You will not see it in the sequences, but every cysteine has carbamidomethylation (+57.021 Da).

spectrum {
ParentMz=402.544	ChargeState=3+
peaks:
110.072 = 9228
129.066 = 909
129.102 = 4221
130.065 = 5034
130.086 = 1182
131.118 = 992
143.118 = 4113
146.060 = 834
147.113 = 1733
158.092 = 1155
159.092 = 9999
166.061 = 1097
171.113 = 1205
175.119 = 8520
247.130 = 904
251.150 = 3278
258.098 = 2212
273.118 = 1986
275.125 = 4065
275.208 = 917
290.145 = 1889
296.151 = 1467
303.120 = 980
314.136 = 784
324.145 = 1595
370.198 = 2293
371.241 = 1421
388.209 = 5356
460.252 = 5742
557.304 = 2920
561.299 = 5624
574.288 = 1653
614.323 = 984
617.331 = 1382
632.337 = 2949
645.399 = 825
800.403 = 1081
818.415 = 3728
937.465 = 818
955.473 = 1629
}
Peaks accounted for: 175.119 = y1 | 290.145 = y2 | 460.252 = y4 | 561.299 = y5 | 632.337 = y6 | 818.415 = y7 | 955.473 = y8 | 251.150 = b2 | 388.209 = b3 | 574.288 = b4 | 158.092 = y1-NH3 | 273.118 = y2-NH3 | 614.323 = y6-H2O | 800.403 = y7-H2O | 937.465 = y8-H2O | 370.198 = b3-H2O | 143.118 = internal GL-CO | 171.113 = internal GL | 247.130 = internal HH-CO | 275.125 = internal HH | 296.151 = internal HW-CO | 324.145 = internal HW | 110.072 = immonium H | 159.092 = immonium W
Candidate: IHHWATGLDR
Est. probability: 99%
Also possible: nothing close
Elemental formula: C54H80N18O14 | Theoretical neutral mass: 1204.6101 Da | Bond coverage: 7 of 9 | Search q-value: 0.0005 | Neutral mass: 1204.610 Da | Order taken from the database: I1-H2, G7-L8

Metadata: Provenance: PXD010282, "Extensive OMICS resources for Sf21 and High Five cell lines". The study's record names Spodoptera frugiperda and Trichoplusia ni. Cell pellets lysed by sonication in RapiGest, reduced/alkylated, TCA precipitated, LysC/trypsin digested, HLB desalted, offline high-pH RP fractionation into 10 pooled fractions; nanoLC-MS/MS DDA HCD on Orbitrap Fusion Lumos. Conditions of this sample: strain: Sf21; material: cells; extract: tryptic peptides, high pH reversed-phase prefractionated; method: MaxQuant Andromeda peak list, HCD FTMS. The enzyme used for digestion was trypsin. Fragment peaks have been charge-reduced to 1+ wherever their charge could be determined.